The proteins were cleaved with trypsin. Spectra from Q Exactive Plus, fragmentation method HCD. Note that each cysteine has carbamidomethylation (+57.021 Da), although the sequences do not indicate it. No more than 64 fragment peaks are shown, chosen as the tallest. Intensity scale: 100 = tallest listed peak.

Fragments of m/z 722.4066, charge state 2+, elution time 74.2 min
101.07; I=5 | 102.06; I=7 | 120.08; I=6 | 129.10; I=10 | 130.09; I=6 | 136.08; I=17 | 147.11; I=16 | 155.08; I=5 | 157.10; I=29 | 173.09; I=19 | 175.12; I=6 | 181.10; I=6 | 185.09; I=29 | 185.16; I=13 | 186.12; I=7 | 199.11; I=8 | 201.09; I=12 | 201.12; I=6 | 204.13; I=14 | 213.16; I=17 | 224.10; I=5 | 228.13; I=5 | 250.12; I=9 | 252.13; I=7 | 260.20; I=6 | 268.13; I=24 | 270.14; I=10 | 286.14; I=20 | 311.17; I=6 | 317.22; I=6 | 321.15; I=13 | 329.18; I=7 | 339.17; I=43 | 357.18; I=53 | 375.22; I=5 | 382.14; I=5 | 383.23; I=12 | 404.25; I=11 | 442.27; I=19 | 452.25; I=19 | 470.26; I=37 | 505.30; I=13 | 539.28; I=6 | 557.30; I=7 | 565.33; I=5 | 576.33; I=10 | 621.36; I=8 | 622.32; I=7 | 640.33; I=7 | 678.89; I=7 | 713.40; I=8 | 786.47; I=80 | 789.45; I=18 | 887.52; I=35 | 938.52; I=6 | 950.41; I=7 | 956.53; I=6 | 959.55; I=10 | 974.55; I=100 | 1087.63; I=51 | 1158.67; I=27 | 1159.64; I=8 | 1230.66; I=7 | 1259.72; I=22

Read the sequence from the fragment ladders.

The precursor ion (m/z 722.4066, charge 2+) has a neutral mass of 1442.799 Da.

The y series goes from the C-terminus, and its starting value is water plus a proton (19.018):
y1 147.11: +128.09 = K
y2 204.13: +57.02 = G
y3 317.22: +113.09 = L/I
y4 404.25: +87.03 = S
y5 505.30: +101.05 = T
y6 576.33: +71.03 = A
y8 786.47: +210.14 = possibly L/I + P
y9 887.52: +101.05 = T
y10 974.55: +87.03 = S
y11 1087.63: +113.08 = L/I
y12 1158.67: +71.04 = A
y13 1259.72: +101.05 = T
Delta (MH+ - last y): 184.09 = possibly P + S

b series, N-terminal residue first, counted from a proton (1.007):
b2 185.09: +184.08 = possibly P + S
b3 286.14: +101.05 = T
b4 357.18: +71.04 = A
b5 470.26: +113.08 = L/I
b6 557.30: +87.04 = S

Result: <gap 184.08>TALST<gap 210.14>ATSLGK, incomplete where a mass is shown. L is written for L/I.

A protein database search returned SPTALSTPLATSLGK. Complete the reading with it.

184.08 = SP (calculated 184.085)
210.14 = PL (calculated 210.137)
Total: 1442.798 Da calculated, 1442.799 Da from the precursor.

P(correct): 0.99
Ion assignments: 129.10 -> y1-H2O, 130.09 -> y1-NH3, 147.11 -> y1, 155.08 -> internal TA-H2O, 157.10 -> a2, 173.09 -> internal TA, 181.10 -> internal PT-H2O, 185.09 -> b2, 186.12 -> y2-H2O, 199.11 -> internal PT, 201.12 -> internal LS, 204.13 -> y2, 252.13 -> internal PTA-H2O, 268.13 -> b3-H2O, 270.14 -> internal PTA, 286.14 -> b3, 317.22 -> y3, 329.18 -> a4, 339.17 -> b4-H2O, 357.18 -> b4, 383.23 -> internal PTAL, 404.25 -> y4, 442.27 -> a5, 452.25 -> b5-H2O, 470.26 -> b5, 505.30 -> y5, 539.28 -> b6-H2O, 557.30 -> b6, 576.33 -> y6, 621.36 -> y13-H2O²⁺, 640.33 -> b7-H2O, 678.89 -> y14²⁺, 713.40 -> precursor-H2O²⁺, 786.47 -> y8, 887.52 -> y9, 956.53 -> y10-H2O, 974.55 -> y10, 1087.63 -> y11, 1158.67 -> y12, 1259.72 -> y13